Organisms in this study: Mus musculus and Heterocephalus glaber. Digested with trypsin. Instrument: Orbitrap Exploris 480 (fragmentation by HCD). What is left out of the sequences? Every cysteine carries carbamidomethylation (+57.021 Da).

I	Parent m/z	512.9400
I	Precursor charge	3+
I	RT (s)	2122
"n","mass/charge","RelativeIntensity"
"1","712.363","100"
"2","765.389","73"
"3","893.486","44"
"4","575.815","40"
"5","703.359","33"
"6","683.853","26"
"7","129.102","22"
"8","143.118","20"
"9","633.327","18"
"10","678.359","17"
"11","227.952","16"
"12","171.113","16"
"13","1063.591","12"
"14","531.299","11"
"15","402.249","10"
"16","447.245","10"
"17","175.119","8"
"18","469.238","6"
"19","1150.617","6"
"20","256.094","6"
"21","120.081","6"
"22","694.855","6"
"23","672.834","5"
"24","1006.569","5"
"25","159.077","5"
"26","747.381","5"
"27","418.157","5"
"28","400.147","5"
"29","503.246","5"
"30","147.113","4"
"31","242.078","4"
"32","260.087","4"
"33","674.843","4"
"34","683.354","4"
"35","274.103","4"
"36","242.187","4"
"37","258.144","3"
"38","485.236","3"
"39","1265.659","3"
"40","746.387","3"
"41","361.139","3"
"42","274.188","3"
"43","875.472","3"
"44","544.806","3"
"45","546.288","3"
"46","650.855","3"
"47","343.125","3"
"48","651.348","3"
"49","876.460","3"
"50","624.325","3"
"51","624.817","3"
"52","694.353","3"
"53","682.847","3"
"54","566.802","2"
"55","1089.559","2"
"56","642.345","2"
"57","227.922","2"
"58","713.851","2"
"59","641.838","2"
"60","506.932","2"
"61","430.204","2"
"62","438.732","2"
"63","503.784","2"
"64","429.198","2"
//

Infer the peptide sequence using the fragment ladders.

Neutral precursor mass: 1535.798 Da, from m/z 512.9400 at charge 3+.

Here is the y series, read from the C-terminus and starting from water plus a proton (19.018):
y1 175.119: +156.101 = R
y2 274.188: +99.069 = V
y3 402.249: +128.061 = Q
y5 678.359: +276.110 = maybe E + F; order not shown
y6 765.389: +87.030 = S
y7 893.486: +128.097 = K
y8 1006.569: +113.083 = L/I
y9 1063.591: +57.022 = G
y10 1150.617: +87.026 = S
y11 1265.659: +115.042 = D
Beyond the last y ion, up to the whole peptide (MH+): 271.15 = maybe D + R; order not shown

Reading, N- to C-terminus: [271.15 Da]DSGLKS[276.110 Da]QVR (unresolved stretches are given as masses). L stands for leucine or isoleucine, which have the same mass.

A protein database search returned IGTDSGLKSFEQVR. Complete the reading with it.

IGT accounts for the 271.15 gap (calc. 271.153).
FE accounts for the 276.110 gap (calc. 276.111).
Peptide mass: 1535.794 Da (calculated).

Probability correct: 99%
Fragment assignments:
y13²⁺ 712.363
y6 765.389
y7 893.486
y10²⁺ 575.815
y13-H2O²⁺ 703.359
y12²⁺ 683.853
a2 143.118
y11²⁺ 633.327
y5 678.359
b2 171.113
y9 1063.591
y3 402.249
y7²⁺ 447.245
y1 175.119
y10 1150.617
int GTD-H2O 256.094
imm(F) 120.081
y8 1006.569
int GT 159.077
y6-H2O 747.381
int DSG-H2O 242.078
int DSG 260.087
y12-H2O²⁺ 674.843
int GTD 274.103
int LK 242.187
int SGL 258.144
y11 1265.659
y2 274.188
y7-H2O 875.472
y7-NH3 876.460
y11-H2O²⁺ 624.325
y11-NH3²⁺ 624.817
parent-H2O³⁺ 506.932
y7-NH3²⁺ 438.732
y8²⁺ 503.784